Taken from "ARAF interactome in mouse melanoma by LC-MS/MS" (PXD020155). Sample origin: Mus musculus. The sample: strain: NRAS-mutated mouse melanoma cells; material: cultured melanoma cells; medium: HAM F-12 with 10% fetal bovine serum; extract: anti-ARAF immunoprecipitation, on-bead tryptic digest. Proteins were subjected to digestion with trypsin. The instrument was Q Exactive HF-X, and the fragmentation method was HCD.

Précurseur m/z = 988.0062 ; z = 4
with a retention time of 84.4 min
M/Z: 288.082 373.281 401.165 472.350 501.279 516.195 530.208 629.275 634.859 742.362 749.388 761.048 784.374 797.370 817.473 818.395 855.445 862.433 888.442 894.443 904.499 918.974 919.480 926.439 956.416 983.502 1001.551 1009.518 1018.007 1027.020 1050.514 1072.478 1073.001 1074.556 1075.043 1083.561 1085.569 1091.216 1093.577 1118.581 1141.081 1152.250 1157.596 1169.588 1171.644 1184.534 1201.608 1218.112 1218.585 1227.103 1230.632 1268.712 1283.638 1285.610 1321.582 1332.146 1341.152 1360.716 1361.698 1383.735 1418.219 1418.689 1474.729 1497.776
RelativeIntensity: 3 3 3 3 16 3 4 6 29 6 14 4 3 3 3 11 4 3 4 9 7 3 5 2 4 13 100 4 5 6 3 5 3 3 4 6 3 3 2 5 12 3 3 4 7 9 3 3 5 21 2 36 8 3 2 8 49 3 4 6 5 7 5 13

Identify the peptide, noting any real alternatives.
RFLELSKEDELHPELESLDGDLDPGLPSTEDVILK, 0.99

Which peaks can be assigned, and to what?
- 288.08: int(DGD)
- 373.28: y3
- 401.17: int(LDGD)
- 472.35: y4
- 501.28: y9²⁺
- 530.21: int(PSTED)
- 629.28: int(PSTEDV)
- 634.86: y12²⁺
- 749.39: b12²⁺
- 761.05: b19³⁺
- 817.47: y7
- 818.40: b21³⁺
- 862.43: b14²⁺
- 894.44: b23³⁺
- 904.50: y8
- 918.97: b15²⁺
- 919.48: b15²⁺ iso1
- 983.50: b16²⁺
- 1001.55: y9
- 1018.01: b17-H2O²⁺
- 1027.02: b17²⁺
- 1074.56: b18-H2O²⁺
- 1075.04: b18-NH3²⁺
- 1083.56: b18²⁺
- 1118.58: b9
- 1141.08: b19²⁺
- 1169.59: b20²⁺
- 1171.64: y11
- 1218.11: b21-H2O²⁺
- 1218.59: b21-NH3²⁺
- 1227.10: b21²⁺
- 1230.63: b33³⁺
- 1268.71: y12
- 1283.64: b22²⁺
- 1332.15: b23-H2O²⁺
- 1341.15: b23²⁺
- 1360.72: b11
- 1383.74: y13
- 1474.73: b26²⁺
- 1497.78: b12

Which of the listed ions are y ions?
y3, y4, y7, y8, y9, y11, y12 and y13.

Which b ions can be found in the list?
b9, b11, b12, b14, b15, b16, b17, b18, b19, b20, b21, b22, b23, b26 and b33.

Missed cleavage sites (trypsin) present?
Yes, 2; the enzyme did not cut after R1 and K7.